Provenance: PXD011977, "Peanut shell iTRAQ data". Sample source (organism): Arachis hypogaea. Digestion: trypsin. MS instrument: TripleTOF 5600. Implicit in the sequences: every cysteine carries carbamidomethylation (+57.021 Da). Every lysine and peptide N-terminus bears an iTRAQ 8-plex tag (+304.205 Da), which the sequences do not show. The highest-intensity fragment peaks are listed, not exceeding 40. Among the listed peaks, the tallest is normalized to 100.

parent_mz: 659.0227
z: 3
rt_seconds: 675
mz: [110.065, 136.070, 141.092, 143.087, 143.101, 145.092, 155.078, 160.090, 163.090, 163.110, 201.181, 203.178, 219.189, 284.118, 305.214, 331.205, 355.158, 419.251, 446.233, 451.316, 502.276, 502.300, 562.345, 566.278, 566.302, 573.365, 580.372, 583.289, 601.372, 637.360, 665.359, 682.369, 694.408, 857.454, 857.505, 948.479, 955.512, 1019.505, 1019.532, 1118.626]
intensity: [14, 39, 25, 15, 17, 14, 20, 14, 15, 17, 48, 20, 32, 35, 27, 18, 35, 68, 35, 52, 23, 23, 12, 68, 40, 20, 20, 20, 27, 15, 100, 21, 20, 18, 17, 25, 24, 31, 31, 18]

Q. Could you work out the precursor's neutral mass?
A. 1974.046 Da, i.e. (m/z − 1.00728) × 3.

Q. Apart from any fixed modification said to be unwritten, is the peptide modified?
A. Affirmative: oxidation on M2.

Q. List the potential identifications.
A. NM[Oxidation]VPGEAVYNEK
Certainty: secure

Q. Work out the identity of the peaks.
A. 451.316 [y1 +K]; 580.372 [y2 +E]; 694.408 [y3 +N]; 857.454 [y4 +Y]; 419.251 [b1 +N]; 566.302 [b2 +M[Oxidation]]; 665.359 [b3 +V]; 948.479 [b6 +PGE]; 1019.505 [b7 +A]; 562.345 [y2-H2O]; 955.512 [b7-CH4SO]; 637.360 [a3]; 355.158 [internal PGEA]; 305.214 [whole tag]

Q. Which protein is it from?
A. Mediator of RNA polymerase II transcription subunit 36a (Ahy_A03g016818, A0A445E4F1), residues 95 to 106; it is shared, with other genes numbering 1.

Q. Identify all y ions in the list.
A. y1, y2, y3 and y4.